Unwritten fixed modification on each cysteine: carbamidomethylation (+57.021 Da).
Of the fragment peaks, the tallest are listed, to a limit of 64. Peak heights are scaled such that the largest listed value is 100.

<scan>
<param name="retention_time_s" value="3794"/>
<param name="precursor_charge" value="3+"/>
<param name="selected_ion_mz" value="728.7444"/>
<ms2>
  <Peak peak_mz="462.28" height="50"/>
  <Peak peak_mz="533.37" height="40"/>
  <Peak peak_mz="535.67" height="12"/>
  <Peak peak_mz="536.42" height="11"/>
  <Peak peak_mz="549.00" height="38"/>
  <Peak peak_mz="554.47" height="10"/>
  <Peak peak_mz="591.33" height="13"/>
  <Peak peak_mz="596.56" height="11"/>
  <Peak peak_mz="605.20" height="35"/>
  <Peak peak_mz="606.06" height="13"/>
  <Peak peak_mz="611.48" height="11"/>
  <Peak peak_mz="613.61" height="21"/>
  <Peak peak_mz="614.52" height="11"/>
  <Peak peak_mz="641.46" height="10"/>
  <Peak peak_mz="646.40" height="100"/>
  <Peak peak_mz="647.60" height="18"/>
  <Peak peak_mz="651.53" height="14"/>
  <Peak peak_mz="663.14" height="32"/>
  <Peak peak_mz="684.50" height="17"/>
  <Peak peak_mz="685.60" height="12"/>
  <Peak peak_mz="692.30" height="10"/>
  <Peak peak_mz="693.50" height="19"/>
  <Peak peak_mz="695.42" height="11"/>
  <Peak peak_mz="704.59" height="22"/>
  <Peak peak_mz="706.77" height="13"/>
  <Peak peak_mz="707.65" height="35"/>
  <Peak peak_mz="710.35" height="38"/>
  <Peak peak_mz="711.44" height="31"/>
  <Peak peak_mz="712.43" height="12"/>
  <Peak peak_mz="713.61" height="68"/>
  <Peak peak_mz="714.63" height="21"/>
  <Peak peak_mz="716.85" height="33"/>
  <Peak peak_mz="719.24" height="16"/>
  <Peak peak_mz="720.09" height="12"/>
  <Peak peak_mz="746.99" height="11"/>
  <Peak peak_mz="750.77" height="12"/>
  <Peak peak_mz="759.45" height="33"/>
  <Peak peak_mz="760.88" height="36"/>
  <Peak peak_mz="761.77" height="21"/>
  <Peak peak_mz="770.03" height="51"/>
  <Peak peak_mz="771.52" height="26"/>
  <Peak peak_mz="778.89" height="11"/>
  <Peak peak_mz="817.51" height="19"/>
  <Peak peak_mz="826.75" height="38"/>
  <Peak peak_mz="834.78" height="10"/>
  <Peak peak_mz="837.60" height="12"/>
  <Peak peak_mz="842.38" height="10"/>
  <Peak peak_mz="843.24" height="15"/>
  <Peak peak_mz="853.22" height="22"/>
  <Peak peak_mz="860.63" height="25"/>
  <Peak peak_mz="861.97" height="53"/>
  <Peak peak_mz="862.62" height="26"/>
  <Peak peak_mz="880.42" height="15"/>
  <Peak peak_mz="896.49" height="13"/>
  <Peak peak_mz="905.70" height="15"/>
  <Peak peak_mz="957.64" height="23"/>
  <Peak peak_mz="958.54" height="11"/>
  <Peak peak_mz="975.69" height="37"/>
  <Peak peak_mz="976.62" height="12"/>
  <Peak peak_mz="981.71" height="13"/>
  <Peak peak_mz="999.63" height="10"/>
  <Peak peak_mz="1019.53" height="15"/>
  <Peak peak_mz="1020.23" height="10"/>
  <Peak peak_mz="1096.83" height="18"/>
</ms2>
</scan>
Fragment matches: 462.28 = y4; 533.37 = y5 +A; 646.40 = y6 +I; 759.45 = y7 +I; 860.63 = y8 +T; 975.69 = y9 +D; 707.65 = y13++; 684.50 = b6; 771.52 = b7 +S; 981.71 = b9 +PL; 549.00 = b10++ +D; 605.20 = b11++ +I; 663.14 = b12++ +D; 713.61 = b13++ +T; 770.03 = b14++ +I; 826.75 = b15++ +I; 861.97 = b16++ +A; 905.70 = b17++ +S; 957.64 = y9-H2O; 958.54 = y9-H2O isotope; 976.62 = y9 isotope
Ranking:
  VDLRTVSPLDIDTIIASVEK (99%)
Molecular formula: C96H166N24O33
Error: +3.0 ppm
Bonds covered: 11 of 19
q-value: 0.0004
Taxon: Bacillus subtilis
Order not fixed by the main ion series: V1-V6, P8-L9, V18-K20

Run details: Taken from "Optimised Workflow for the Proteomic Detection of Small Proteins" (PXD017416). Species: Bacillus subtilis subsp. subtilis str. 168. Sample details: strain: 168 trp+; material: cells (intracellular proteins); extract: Lys-C digest; method: LTQ Orbitrap Elite, CID. Tandem mass spectra were obtained by CID. Fragment tolerance: 0.5 m/z.